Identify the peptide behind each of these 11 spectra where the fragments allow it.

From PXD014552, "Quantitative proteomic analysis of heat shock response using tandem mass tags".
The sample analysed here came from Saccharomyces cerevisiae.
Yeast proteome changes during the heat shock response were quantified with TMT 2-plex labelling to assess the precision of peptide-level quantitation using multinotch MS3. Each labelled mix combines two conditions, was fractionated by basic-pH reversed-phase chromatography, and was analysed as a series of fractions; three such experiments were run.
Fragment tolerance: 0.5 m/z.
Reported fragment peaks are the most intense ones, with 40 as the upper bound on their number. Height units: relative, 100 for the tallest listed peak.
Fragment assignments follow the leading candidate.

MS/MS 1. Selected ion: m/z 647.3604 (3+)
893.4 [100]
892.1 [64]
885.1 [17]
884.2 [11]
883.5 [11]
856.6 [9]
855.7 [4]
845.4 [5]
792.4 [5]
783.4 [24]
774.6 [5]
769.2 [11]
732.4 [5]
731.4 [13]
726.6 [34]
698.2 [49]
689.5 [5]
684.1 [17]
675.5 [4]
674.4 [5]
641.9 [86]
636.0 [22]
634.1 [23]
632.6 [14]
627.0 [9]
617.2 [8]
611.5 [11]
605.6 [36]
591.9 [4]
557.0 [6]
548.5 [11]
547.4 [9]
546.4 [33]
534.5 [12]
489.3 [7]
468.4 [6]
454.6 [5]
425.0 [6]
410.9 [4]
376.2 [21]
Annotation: 376.2 is y1 +K(tmt), 489.3 is y2 +I, 546.4 is y3 +G, 674.4 is y4 +Q, 731.4 is y5 +G, 845.4 is y6 +N, 468.4 is b4²⁺, 548.5 is b5²⁺ +C(cam), 605.6 is b6²⁺ +N, 634.1 is b7²⁺ +G, 698.2 is b8²⁺ +Q, 726.6 is b9²⁺ +G, 547.4 is y3 M+1, 732.4 is y5 M+1
Candidate: (tmt)-K(tmt)C(cam)TSC(cam)NGQGIK(tmt) (0.99)
Chemical formula: C72[13C]12H145N20[15N]3O24S2
Error: +0.3 ppm
Species: Saccharomyces cerevisiae

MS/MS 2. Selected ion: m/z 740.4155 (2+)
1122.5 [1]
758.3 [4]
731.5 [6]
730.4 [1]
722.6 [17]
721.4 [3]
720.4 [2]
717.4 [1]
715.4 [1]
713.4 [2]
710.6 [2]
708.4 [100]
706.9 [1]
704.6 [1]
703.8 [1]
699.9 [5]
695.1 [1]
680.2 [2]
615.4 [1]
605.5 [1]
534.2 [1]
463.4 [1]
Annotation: nothing assigned
Candidate: not identified

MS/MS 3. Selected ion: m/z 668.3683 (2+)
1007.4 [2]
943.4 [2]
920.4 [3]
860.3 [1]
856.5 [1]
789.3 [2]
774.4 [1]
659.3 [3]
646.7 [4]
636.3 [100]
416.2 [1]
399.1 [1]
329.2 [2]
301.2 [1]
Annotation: nothing assigned
Candidate: unidentified

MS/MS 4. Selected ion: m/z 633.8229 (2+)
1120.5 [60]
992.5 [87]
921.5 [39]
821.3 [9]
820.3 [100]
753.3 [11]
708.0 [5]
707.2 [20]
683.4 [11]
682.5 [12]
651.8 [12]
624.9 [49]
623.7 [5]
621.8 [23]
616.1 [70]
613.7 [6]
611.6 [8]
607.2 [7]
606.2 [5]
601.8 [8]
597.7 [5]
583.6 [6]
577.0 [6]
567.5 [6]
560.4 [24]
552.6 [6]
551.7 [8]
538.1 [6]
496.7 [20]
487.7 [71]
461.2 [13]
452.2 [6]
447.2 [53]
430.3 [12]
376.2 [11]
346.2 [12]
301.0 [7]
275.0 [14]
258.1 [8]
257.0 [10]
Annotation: 275.0 is y2 +QQ, 346.2 is y3 +A, 447.2 is y4 +T, 560.4 is y5 +I, 707.2 is b4, 820.3 is b5 +I, 921.5 is b6 +T, 992.5 is b7 +A, 1120.5 is b8 +Q, 430.3 is y4-NH3 or y8-H2O²⁺, 624.9 is p-H2O²⁺, 821.3 is b5 M+1
Candidate: (tmt)-C(cam)MSVITAQQ (0.99)
Chemical formula: C49[13C]4H92N13[15N]O17S2
Error: +0.1 ppm
Species: Saccharomyces cerevisiae

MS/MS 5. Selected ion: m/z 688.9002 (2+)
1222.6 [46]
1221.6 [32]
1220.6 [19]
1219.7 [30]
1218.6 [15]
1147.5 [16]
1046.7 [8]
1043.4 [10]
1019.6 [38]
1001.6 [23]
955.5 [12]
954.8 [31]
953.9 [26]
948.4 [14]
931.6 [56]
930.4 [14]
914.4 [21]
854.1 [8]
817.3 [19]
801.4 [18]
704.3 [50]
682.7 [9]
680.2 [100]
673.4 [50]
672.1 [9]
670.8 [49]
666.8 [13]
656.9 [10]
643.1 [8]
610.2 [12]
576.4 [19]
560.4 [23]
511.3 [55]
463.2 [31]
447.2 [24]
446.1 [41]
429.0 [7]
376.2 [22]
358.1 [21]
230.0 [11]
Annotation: 376.2 is y1 +K(tmt), 560.4 is y3 +IA, 673.4 is y4 +I, 948.4 is y6 +C(cam)D, 1019.6 is y7 +A, 358.1 is b1 +(tmt)-Q, 429.0 is b2 +A, 704.3 is b4 +C(cam)D, 817.3 is b5 +I, 930.4 is b6 +I, 1001.6 is b7 or y7-H2O, 680.2 is p-H2O²⁺
Candidate: (tmt)-QAC(cam)DIIAK(tmt) (0.99)
Chemical formula: C54[13C]8H107N13[15N]2O17S
Error: -3.0 ppm
Species: Saccharomyces cerevisiae

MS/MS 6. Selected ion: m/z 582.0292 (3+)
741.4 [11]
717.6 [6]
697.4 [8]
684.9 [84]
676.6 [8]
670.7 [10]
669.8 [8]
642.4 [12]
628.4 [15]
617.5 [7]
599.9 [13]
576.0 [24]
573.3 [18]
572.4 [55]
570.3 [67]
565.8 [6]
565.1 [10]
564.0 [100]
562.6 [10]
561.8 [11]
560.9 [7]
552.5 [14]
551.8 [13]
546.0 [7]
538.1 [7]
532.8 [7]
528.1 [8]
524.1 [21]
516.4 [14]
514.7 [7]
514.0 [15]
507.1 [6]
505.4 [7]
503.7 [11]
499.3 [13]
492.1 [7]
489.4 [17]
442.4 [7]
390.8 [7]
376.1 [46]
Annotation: 376.1 is y1 +K(tmt), 524.1 is y6²⁺, 564.0 is b7²⁺, 684.9 is b8²⁺ +K(gg)
Candidate: (tmt)-LK(gg)LVEEAK(gg)K(tmt) (0.40); alternatively (tmt)-IGIALTQTNNIK(tmt) (0.25); alternatively something unlisted (0.35)
The evidence is split between these peptides.

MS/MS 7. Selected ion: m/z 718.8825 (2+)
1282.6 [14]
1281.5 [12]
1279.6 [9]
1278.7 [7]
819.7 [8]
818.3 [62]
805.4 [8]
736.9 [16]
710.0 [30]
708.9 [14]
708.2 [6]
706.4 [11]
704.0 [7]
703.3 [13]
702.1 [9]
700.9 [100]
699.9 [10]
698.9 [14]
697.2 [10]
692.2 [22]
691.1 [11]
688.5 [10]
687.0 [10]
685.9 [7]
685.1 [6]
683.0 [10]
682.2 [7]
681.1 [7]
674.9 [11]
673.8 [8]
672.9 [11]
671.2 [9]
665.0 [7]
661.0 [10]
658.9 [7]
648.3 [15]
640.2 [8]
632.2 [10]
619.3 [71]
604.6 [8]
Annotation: nothing assigned
Candidate: unknown

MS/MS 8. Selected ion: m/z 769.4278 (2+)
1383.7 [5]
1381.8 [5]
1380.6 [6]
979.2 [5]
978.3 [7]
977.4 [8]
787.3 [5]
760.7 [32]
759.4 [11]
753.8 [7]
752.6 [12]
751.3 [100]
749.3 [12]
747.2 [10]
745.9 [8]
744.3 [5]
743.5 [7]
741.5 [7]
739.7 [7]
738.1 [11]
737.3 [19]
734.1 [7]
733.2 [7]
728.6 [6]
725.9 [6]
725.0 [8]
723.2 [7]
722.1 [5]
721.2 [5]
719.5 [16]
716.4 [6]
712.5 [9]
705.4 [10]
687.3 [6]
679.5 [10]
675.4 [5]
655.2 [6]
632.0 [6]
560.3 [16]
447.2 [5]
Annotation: nothing assigned
Candidate: unassigned

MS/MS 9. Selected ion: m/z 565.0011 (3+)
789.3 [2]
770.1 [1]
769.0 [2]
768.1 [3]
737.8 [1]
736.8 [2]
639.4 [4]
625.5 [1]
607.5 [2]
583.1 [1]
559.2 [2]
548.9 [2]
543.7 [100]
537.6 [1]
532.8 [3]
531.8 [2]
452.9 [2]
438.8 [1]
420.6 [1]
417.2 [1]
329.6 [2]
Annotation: nothing assigned
Candidate: unidentified

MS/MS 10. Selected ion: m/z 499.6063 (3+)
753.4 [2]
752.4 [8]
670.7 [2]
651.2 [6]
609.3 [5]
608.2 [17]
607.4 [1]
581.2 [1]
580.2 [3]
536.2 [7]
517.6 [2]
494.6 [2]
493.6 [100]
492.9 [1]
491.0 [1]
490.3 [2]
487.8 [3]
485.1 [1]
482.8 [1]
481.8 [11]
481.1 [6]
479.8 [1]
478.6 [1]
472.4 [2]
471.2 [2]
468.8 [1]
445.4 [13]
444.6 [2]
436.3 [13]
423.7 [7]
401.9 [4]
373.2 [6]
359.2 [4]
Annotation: 536.2 is y2 +C(cam)K(tmt), 651.2 is y3 +D, 752.4 is y4 +T, 445.4 is y5²⁺ +H, 608.2 is b4, 373.2 is b5²⁺ +H, 423.7 is b6²⁺ +T, 481.1 is b7²⁺ +D, 359.2 is y1-NH3, 436.3 is y5-H2O²⁺, 493.6 is p-H2O³⁺, 609.3 is b4 M+1, 753.4 is y4 M+1
Candidate: (tmt)-AVAHHTDC(cam)K(tmt) (0.98)
Chemical formula: C58[13C]8H107N17[15N]2O18S
Error: -0.0 ppm
Species: Saccharomyces cerevisiae

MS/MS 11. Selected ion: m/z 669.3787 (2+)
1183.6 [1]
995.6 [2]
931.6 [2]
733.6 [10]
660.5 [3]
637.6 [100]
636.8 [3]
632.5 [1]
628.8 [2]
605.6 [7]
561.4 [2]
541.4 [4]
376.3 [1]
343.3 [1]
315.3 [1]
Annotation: nothing assigned
Candidate: none found